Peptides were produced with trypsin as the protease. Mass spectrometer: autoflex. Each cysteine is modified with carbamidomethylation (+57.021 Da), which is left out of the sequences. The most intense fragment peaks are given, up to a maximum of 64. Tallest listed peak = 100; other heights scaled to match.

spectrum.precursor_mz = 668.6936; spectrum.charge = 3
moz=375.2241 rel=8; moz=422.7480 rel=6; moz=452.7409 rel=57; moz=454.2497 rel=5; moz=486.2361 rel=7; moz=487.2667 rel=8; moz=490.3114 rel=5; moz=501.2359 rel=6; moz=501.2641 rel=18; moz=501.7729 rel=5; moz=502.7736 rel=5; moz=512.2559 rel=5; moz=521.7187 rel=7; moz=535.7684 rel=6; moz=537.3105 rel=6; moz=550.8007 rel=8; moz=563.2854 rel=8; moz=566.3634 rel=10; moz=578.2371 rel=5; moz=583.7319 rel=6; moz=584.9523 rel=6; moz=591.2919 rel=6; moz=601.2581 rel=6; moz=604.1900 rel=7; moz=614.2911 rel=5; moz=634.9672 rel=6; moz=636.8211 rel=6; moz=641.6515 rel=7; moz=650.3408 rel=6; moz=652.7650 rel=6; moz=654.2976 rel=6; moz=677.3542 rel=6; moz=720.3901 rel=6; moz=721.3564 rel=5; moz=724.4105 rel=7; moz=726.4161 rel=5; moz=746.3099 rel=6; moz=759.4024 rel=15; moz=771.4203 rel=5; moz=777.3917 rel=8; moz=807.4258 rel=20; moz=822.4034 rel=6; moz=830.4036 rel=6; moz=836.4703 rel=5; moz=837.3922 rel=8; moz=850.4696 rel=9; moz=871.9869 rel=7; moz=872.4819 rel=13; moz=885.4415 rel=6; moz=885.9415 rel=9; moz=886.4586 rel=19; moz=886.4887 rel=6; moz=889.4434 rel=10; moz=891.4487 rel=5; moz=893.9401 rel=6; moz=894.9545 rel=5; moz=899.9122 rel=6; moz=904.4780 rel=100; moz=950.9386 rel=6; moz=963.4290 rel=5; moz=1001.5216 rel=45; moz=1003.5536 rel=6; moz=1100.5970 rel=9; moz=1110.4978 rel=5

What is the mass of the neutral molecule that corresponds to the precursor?
It comes to 2003.059 Da, via (m/z − 1.00728) × 3.

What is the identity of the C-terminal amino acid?
K, lysine.

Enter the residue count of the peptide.
Residues: 18.

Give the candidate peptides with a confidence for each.
1. FSAEKPVIEVPSMTILDK (almost certain)

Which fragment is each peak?
ion	m/z
y8	904.48
y8^2	452.74
b9	1001.52
y7	807.43
y8-18	886.46
b9^2	501.26
b7	759.40
b8	872.48
b10	1100.60
b5	563.29
y3	375.22
b10^2	550.80
b16^2	871.99
y9	1003.55
y6	720.39

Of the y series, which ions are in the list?
y3, y6, y7, y8 and y9.

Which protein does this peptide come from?
Volume-regulated anion channel subunit LRRC8D (LRRC8D, Q7L1W4), residues 261 to 278.

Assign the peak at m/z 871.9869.
Identity of m/z 871.9869: b16^2 - the first 16 residues (FSAEKPVIEVPSMTIL), charge 2+.

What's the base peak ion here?
What appears at m/z 904.4780 is y8, namely the last 8 residues (PSMTILDK), charge 1+.